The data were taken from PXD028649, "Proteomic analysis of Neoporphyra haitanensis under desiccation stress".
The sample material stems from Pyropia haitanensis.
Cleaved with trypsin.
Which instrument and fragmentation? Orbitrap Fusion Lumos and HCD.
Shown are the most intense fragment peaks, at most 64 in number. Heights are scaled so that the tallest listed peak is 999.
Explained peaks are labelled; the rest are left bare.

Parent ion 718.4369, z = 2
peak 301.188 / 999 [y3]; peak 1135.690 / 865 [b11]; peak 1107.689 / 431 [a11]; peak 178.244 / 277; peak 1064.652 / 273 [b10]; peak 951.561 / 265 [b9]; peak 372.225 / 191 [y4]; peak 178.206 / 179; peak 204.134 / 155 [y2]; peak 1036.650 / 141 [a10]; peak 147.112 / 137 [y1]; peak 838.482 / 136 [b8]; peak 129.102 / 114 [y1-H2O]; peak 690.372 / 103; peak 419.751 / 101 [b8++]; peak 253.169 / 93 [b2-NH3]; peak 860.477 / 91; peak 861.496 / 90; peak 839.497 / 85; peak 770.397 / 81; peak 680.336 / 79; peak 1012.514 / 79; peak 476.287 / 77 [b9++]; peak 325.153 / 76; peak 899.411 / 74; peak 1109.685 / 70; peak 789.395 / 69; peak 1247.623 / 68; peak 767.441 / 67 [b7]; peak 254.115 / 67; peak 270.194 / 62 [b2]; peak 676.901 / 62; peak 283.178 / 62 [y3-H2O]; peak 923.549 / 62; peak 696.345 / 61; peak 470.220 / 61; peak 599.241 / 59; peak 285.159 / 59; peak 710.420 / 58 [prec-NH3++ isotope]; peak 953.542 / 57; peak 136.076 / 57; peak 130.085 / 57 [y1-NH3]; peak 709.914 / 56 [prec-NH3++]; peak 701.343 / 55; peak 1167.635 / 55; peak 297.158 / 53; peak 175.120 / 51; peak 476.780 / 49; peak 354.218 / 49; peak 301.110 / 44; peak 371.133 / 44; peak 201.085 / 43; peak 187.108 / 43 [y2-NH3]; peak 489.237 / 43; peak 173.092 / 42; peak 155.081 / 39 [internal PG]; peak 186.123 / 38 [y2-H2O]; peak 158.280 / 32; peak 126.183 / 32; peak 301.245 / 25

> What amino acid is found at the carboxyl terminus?
That is lysine (K).

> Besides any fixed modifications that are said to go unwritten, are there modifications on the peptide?
None to report.

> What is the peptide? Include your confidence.
LRPGTLEALLAPGK
Confidence: very high